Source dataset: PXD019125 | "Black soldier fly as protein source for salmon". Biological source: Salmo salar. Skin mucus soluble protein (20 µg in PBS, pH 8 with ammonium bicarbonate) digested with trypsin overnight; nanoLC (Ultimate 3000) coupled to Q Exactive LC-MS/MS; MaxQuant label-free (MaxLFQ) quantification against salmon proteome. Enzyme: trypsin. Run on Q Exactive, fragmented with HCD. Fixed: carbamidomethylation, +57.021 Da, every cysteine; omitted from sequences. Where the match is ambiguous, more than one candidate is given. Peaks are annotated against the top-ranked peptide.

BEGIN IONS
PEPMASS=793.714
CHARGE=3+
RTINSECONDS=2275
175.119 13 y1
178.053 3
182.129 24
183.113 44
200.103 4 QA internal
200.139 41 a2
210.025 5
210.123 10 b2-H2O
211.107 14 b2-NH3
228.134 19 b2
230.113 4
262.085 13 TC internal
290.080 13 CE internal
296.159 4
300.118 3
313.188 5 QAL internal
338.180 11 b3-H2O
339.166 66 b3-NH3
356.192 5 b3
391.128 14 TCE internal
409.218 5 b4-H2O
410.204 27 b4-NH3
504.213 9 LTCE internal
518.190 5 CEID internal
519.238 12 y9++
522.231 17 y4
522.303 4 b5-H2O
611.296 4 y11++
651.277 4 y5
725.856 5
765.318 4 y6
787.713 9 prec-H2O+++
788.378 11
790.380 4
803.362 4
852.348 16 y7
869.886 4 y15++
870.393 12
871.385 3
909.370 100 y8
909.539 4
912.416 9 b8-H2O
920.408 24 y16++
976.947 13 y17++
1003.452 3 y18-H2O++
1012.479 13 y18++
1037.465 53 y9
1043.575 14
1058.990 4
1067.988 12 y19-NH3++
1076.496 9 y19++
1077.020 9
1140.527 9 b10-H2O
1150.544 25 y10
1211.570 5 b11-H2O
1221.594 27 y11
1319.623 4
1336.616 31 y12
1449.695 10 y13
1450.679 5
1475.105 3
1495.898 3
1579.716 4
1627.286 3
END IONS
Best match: QVQALTCEIDALKGSNESMER
ID confidence: 99%
Alternatives: none
PTMs: only the fixed ones | Molecular formula: C96H163N29O37S2 | Intensity explained: 80% | Bonds covered: 16 of 20 | Protein: Vimentin A2 (LOC106594165, A0ABM3EGW8) | Position in protein: 318-338 | Species: Salmo salar | Order not shown by the fragments: Q1-V2, C7-E8, S18-E20